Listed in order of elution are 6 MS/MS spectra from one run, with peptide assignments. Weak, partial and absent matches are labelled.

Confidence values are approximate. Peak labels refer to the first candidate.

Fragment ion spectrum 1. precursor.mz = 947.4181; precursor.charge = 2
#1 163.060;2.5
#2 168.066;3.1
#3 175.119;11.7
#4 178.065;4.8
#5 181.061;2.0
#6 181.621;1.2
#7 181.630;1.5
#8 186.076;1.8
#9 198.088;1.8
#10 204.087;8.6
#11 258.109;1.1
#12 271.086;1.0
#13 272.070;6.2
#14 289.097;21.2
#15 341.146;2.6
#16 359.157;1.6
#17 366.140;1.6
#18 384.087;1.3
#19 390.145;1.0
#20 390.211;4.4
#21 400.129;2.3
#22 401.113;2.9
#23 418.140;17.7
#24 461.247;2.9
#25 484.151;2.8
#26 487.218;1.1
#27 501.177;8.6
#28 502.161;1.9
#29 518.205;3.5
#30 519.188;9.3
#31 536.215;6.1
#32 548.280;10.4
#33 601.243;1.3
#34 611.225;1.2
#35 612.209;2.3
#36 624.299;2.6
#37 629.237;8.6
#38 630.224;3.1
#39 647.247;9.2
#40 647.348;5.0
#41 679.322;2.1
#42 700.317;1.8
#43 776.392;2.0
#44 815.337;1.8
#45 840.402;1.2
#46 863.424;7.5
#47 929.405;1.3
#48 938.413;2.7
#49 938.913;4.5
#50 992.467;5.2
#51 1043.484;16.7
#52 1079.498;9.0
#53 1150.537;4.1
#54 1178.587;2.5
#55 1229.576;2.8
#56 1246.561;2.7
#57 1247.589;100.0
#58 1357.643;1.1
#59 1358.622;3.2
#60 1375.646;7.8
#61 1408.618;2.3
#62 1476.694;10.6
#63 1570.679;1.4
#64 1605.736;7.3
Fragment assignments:
175.119 → y1 +R
390.211 → y3 +SQ
461.247 → y4 +A
548.280 → y5 +S
647.348 → y6 +V
776.392 → y7 +E
863.424 → y8 +S
992.467 → y9 +E
1079.498 → y10 +S
1150.537 → y11 +A
1247.589 → y12 +P
624.299 → y12^2+
1375.646 → y13 +Q
1476.694 → y14 +T
1605.736 → y15 +E
289.097 → b2 +C(+57.02)Q
418.140 → b3 +E
519.188 → b4 +T
647.247 → b5 +Q
815.337 → b7 +PA
1229.576 → y12-H2O
1357.643 → y13-H2O
1358.622 → y13-NH3
679.322 → y13-H2O^2+
271.086 → b2-H2O
272.070 → b2-NH3
400.129 → b3-H2O
401.113 → b3-NH3
501.177 → b4-H2O
502.161 → b4-NH3
629.237 → b5-H2O
630.224 → b5-NH3
390.145 → a3
938.413 → prec-H2O^2+
938.913 → prec-NH3^2+
258.109 → int(QE)
341.146 → int(QET-H2O)
359.157 → int(QET)
487.218 → int(QETQ)
601.243 → int(PASESE)
Interpretation: C(+57.02)QETQPASESEVSASQR
Match probability: 99%

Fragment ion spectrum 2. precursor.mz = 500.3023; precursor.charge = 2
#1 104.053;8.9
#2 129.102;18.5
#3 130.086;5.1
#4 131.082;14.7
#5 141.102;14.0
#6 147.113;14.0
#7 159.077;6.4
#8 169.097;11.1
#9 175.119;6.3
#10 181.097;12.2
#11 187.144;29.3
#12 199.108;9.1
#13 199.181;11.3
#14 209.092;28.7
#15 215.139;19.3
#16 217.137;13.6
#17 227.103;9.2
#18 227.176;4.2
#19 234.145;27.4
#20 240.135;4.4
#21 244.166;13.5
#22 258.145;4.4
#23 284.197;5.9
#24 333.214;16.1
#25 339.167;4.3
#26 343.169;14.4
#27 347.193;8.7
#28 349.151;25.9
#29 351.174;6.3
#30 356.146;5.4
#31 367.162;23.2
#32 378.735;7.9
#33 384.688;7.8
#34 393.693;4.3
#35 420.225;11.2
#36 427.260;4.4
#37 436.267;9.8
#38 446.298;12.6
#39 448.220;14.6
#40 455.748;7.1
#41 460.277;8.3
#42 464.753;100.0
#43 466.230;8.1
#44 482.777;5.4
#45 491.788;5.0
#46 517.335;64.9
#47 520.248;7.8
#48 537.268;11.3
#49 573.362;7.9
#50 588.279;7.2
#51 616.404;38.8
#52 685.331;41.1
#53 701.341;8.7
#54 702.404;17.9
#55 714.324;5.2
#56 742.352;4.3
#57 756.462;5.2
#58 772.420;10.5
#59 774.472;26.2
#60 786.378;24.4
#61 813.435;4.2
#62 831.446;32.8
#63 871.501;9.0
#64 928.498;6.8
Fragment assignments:
175.119 → y1 +R
871.501 → y7
491.788 → prec-NH3^2+
Interpretation: KNQLDLLR
Match probability: 60%
Other candidates: APEKILAEK as its M+1 isotope (prob. 20%)
Likely co-fragmented peptide: EPGTVALVSK [z=2] - y1 147.113, b2 227.103, y2 234.145, y3 333.214, y4 446.298, y5 517.335, y6 616.404, y8 774.472

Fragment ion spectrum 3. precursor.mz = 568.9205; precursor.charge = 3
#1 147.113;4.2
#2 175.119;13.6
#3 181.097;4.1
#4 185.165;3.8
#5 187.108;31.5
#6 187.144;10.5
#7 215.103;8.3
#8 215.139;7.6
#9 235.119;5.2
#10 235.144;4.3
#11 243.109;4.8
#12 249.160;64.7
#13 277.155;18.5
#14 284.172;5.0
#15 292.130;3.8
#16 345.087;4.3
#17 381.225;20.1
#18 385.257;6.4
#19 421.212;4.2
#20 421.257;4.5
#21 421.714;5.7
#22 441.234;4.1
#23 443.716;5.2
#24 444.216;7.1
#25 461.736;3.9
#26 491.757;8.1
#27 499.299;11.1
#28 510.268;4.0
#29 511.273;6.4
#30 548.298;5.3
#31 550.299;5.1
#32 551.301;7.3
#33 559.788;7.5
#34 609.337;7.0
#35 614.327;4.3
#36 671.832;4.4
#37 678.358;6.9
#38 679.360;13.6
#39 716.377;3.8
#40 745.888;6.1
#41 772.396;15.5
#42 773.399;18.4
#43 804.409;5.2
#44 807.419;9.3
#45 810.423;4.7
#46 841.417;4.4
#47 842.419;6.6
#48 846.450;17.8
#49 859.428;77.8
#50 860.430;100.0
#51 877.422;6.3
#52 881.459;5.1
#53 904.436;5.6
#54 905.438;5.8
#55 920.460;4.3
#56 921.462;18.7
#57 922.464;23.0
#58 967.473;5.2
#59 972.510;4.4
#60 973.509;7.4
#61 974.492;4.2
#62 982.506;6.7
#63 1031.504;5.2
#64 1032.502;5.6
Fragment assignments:
175.119 → y1 +R
511.273 → y5
810.423 → y8 +AEV
881.459 → y9 +A
441.234 → y9^2+
982.506 → y10 +T
491.757 → y10^2+
548.298 → y11^2+ +L
671.832 → y13^2+ +SC(+57.02)
345.087 → b3-H2O
Interpretation: DSC(+57.02)SC(+57.02)LTAAEVHAAGR
Match probability: 90%
Likely co-fragmented peptide: DVNQQEFVR [z=2] - b2 215.103, y3 421.257, y4 550.299, y5 678.358, y7 920.460

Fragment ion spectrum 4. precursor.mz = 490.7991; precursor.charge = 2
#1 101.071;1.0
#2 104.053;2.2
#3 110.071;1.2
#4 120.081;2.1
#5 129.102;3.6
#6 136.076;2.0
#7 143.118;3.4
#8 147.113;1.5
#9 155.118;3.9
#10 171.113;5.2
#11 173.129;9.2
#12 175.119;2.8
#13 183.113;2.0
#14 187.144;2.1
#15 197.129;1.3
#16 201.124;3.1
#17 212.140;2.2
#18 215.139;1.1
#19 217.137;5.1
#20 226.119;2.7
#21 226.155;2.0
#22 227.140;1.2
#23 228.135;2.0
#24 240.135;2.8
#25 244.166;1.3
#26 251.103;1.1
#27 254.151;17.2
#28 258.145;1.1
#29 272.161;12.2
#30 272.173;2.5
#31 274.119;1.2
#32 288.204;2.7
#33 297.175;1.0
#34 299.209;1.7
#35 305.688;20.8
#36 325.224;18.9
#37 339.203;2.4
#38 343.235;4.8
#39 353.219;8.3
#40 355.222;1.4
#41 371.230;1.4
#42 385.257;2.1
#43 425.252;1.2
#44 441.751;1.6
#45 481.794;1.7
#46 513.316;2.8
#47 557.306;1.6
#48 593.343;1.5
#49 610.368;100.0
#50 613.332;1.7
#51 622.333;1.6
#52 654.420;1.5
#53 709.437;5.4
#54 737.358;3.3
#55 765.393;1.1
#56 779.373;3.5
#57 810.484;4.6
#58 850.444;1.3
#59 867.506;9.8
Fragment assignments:
175.119 → y1 +R
272.173 → y2 +P
385.257 → y3 +I
513.316 → y4 +Q
610.368 → y5 +P
305.688 → y5^2+
355.222 → y6^2+ +V
810.484 → y7 +T
867.506 → y8 +G
171.113 → b2 +LG
272.161 → b3 +T
371.230 → b4 +V
593.343 → y5-NH3
297.175 → y5-NH3^2+
425.252 → y8-H2O^2+
254.151 → b3-H2O
353.219 → b4-H2O
143.118 → a2
244.166 → a3
343.235 → a4
481.794 → prec-H2O^2+
173.129 → int(TV-CO)
183.113 → int(TV-H2O)
197.129 → int(VP)
201.124 → int(TV)
226.119 → int(PQ)
240.135 → int(GTV-H2O)
258.145 → int(GTV)
339.203 → int(PQI)
101.071 → Q immonium
Interpretation: LGTVPQIPR
Match probability: 99%

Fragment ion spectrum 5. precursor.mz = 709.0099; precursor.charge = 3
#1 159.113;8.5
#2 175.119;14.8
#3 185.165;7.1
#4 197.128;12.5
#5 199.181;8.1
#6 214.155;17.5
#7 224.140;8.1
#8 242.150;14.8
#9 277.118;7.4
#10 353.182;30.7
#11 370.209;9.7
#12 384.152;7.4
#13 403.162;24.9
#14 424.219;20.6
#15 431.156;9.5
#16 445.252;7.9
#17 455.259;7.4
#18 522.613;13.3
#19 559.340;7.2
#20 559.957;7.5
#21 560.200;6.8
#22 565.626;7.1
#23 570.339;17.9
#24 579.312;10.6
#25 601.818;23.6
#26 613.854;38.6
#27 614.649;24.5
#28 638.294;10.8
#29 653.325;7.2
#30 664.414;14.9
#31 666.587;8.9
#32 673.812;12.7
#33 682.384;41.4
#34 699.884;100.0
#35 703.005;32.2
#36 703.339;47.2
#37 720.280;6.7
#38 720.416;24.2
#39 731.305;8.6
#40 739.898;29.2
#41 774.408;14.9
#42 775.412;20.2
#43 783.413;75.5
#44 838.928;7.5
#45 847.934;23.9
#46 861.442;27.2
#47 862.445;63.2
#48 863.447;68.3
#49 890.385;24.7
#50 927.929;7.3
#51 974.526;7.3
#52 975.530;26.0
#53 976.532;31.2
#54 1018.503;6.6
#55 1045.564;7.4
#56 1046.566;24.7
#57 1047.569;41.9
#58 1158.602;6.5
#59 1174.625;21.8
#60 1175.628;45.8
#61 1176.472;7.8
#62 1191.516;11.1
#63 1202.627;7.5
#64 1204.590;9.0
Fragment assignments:
175.119 → y1 +R
664.414 → y6
570.339 → y10^2+
613.854 → y11^2+ +S
682.384 → y12^2+ +H
739.898 → y13^2+ +D
783.413 → y14^2+ +S
847.934 → y15^2+ +E
614.649 → y16^3+ +F
431.156 → b4
560.200 → b5 +E
731.305 → b13^2+
774.408 → y14-H2O^2+
838.928 → y15-H2O^2+
403.162 → a4
703.005 → prec-H2O^3+
703.339 → prec-NH3^3+
Interpretation: (-17.03)-QGDFESDHSGYVRPVPVPR
Match probability: 90%
Likely co-fragmented peptide: QLQALSSELAQAR [z=2] - b2 242.150, b3 370.209, y4 445.252, y8 861.442, y9 974.526, y10 1045.564

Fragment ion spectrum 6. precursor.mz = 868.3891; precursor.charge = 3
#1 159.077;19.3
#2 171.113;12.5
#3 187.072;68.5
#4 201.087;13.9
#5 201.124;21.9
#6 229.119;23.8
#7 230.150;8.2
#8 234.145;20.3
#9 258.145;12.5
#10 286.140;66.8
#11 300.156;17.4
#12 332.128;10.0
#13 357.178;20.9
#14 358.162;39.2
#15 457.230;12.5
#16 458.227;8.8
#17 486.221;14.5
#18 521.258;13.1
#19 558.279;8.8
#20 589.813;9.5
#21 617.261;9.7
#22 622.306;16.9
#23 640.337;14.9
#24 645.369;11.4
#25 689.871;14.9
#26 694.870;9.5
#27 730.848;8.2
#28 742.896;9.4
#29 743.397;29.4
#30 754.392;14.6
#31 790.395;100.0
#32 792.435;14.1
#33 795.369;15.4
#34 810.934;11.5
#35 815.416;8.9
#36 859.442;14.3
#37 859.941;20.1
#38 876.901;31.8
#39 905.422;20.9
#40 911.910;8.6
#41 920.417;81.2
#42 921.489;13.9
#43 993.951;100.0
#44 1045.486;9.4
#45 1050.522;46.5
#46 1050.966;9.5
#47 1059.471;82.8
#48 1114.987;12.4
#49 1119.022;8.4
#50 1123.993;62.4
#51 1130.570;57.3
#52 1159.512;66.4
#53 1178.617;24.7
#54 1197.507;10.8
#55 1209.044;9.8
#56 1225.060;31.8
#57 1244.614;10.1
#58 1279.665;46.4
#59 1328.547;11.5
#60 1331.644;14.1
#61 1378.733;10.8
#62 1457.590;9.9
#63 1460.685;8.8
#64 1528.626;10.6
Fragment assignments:
234.145 → y2 +SK
521.258 → y5 +GTE
622.306 → y6 +T
790.395 → y8 +PA
905.422 → y9 +D
1130.570 → y11 +PK
1244.614 → y12 +N
1331.644 → y13 +S
1460.685 → y14 +E
730.848 → y14^2+
795.369 → y15^2+ +E
876.901 → y16^2+ +Y
920.417 → y17^2+ +S
993.951 → y18^2+ +F
1059.471 → y19^2+ +M
1123.993 → y20^2+ +E
1159.512 → y21^2+ +A
1209.044 → y22^2+ +V
187.072 → b2 +GE
286.140 → b3 +V
357.178 → b4 +A
486.221 → b5 +E
617.261 → b6 +M
911.910 → y17-NH3^2+
1050.966 → y19-NH3^2+
1114.987 → y20-H2O^2+
159.077 → a2
258.145 → a3
458.227 → a5
171.113 → int(VA)
201.087 → int(AE)
201.124 → int(EV-CO)
229.119 → int(EV)
300.156 → int(EVA)
332.128 → int(AEM)
Interpretation: GEVAEMFSYEESNPKDPATGTESK
Match probability: 99%

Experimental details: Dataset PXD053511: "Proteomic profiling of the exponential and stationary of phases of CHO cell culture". Sample source (organism): Cricetulus griseus. Sample conditions: strain: CHO-K1GS (non-antibody producing); material: cell pellet; medium: CD FortiCHO with 4 mM L-glutamine; treatment: cycloheximide before harvest; dose: 100 µg/ml for 5 min; time: 96 h (exponential phase). Digested with trypsin. Note that the data were acquired on Orbitrap Eclipse with HCD fragmentation.